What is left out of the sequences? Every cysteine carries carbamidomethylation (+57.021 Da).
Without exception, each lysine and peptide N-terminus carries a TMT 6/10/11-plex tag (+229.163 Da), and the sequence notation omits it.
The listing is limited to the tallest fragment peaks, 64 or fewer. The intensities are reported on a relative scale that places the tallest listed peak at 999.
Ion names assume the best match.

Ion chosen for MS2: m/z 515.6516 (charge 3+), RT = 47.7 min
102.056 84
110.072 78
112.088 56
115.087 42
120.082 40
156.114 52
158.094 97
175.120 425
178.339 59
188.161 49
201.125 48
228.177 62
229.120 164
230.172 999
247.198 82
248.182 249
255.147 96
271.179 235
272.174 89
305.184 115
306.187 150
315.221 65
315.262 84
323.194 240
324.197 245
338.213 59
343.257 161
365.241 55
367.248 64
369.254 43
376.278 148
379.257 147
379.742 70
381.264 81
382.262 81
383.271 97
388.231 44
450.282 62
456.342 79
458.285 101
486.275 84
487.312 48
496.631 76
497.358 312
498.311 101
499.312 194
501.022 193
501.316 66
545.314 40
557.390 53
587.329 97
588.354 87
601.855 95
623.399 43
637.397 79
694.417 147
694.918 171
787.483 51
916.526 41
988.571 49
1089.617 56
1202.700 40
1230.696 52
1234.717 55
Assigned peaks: 175.12 y1+ | 272.17 y2+ | 315.22 y3++ | 379.74 y4++ | 988.57 y6+ | 1089.62 y7+ | 545.31 y7++ | 1202.70 y8+ | 601.86 y8++ | 343.26 b1+ | 456.34 b2+ | 557.39 b3+ | 787.48 b5+ | 916.53 b6+ | 637.40 b7++ | 158.09 y1-NH3+ | 255.15 y2-NH3+ | 486.28 y6-NH3++ | 315.26 a1+ | 102.06 imm. E | 112.09 imm. R-NH3 | 230.17 tag ion
Hits:
  LLTTEEKPR | 0.99
Formula: C63[13C]8H123N15[15N]2O20
Precursor mass error: -0.6 ppm
Matched intensity: 39%
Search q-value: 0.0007
Source protein: Proline-rich acidic protein 1 (PRAP1, Q96NZ9)
Protein positions: 70-78
Residues whose order the peaks leave open: T4-E5

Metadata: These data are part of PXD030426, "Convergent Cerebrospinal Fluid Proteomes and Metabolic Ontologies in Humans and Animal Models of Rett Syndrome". The study's record names Homo sapiens and Rattus norvegicus. Cleaved with trypsin. Precursors were fragmented using HCD; instrument: Orbitrap Fusion Lumos.